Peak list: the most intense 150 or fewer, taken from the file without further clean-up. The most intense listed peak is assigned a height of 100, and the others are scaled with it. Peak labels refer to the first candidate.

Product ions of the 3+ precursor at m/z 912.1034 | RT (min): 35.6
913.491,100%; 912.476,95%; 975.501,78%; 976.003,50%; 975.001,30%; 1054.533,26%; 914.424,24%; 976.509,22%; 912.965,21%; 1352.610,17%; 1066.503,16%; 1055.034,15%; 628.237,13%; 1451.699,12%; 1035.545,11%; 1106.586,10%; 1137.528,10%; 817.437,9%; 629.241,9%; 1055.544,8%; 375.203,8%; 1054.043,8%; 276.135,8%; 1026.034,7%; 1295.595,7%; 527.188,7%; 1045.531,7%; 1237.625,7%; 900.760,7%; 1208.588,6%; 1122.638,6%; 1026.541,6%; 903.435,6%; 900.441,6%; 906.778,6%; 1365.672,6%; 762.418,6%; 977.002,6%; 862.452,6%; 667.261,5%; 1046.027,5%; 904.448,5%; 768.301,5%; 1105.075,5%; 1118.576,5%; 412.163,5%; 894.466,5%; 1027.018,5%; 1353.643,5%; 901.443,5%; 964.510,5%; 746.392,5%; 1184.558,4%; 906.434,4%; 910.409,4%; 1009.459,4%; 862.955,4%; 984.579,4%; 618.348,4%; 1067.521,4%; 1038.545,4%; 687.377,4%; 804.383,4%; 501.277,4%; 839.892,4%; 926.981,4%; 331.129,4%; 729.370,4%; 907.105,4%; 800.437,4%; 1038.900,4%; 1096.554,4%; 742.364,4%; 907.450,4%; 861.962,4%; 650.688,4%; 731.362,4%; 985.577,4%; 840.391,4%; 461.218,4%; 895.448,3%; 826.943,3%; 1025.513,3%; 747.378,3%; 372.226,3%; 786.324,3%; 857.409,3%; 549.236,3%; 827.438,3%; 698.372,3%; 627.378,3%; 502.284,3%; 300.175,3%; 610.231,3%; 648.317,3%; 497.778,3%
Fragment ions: [(975.001, "y(18)^2"), (628.237, "b(5)"), (817.437, "y(15)-H2O^2"), (629.241, "b(5) M+1"), (1054.043, "y(20)^2"), (527.188, "b(4)"), (1045.531, "y(20)-NH3^2"), (1046.027, "y(20)-NH3^2 M+1"), (768.301, "b(7)-H2O"), (412.163, "b(3)"), (906.434, "prec-NH3^3"), (984.579, "y(9)"), (687.377, "y(6)"), (861.962, "y(16)^2"), (985.577, "y(9) M+1"), (1025.513, "y(19)^2"), (610.231, "b(5)-H2O")]
Best match: (pyro)-QWNDTGTPEAEGAC(cam)LHALIEAQALR - 0.90
Mods: cyclisation to pyroglutamate on the N-terminus and carbamidomethylation on C14 | Precursor mass error: +2.4 ppm | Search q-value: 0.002 | Taxon: Myxococcus xanthus | Neutral mass: 2733.288 Da | Order not fixed by the main ion series: Q1-N3, P8-E9, A10-H16, A17-I19, E20-R25

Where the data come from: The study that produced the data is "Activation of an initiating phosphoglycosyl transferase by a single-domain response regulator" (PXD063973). Sample species: Myxococcus xanthus DK 1622. Sample details: strain: DK1622 background; material: cells. The protein sample was treated with trypsin for digestion. Spectra were acquired by HCD fragmentation; the instrument was Orbitrap Exploris 480.